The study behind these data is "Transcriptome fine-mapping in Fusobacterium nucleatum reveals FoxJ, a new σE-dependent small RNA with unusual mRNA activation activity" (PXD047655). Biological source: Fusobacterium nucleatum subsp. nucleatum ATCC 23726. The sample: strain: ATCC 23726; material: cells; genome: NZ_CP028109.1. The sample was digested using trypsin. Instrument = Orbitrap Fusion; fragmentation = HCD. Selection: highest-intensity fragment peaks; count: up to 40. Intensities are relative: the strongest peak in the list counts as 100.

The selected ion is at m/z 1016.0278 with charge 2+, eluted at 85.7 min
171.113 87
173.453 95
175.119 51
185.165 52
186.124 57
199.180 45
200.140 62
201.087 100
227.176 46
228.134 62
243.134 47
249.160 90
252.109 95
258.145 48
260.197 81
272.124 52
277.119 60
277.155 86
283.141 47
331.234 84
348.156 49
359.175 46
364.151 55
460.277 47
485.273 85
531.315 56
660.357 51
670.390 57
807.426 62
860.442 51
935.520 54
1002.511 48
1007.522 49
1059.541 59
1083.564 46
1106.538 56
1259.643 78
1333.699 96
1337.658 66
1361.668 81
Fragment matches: 260.197 y2, 331.234 y3, 460.277 y4, 531.315 y5, 660.357 y6, 807.426 y7, 1083.564 y9, 1361.668 y11, 485.273 b5, 670.390 b7, 1007.522 precursor-17^2, 272.124 internal AEA, 348.156 internal FEA
Likeliest peptide: KVAADGKYDYIFEAEALK
P(correct): 99%
Modifications: none | Chemical formula: C94H143N21O29 | Precursor error: +2.5 ppm | Backbone bonds with an ion: 9 of 17 | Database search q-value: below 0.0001 | Precursor neutral mass: 2030.041 Da